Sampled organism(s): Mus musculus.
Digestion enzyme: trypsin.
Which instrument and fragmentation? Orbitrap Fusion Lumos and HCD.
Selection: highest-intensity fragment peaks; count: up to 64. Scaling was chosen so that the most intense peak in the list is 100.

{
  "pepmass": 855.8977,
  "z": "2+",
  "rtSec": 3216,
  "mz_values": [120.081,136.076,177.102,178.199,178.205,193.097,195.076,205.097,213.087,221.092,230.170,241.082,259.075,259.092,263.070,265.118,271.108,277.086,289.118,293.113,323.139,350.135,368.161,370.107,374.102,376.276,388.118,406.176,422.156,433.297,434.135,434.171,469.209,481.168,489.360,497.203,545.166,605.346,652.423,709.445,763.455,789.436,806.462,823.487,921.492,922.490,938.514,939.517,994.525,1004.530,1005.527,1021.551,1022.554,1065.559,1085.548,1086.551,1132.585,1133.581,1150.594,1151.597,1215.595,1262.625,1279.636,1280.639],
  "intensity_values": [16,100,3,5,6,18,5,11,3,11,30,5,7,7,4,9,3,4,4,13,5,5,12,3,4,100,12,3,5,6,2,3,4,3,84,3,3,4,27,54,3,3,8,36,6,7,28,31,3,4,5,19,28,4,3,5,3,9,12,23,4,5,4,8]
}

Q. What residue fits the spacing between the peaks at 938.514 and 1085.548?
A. The separation is 147.034, consistent with methionine (M) with oxidation at residue mass 147.035.

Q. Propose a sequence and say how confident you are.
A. FGYEEM(ox)DNGYLK(tmt)
Probability correct: 99%
Could also be: none in contention

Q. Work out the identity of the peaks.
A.
376.28,y1
489.36,y2
652.42,y3
709.45,y4
823.49,y5
938.51,y6
1085.55,y7
205.10,b2
368.16,b3
497.20,b4
806.46,y5-17
921.49,y6-17
1021.55,y7-64
1150.59,y8-64
1279.64,y9-64
177.10,a2
469.21,a4
193.10,internal-GY-28
221.09,internal-GY
241.08,internal-EE-18
259.08,internal-EM(ox)-18
259.09,internal-EE
263.07,internal-M(ox)D
265.12,internal-YE-28
277.09,internal-EM(ox)
293.11,internal-YE
350.14,internal-GYE
422.16,internal-YEE
434.14,internal-M(ox)DNG
120.08,F immonium
136.08,Y immonium
230.17,tag ion
922.49,y6-17+i
939.52,y6+i

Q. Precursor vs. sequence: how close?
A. The deviation from the calculated m/z of 855.8978 is -0.1 ppm.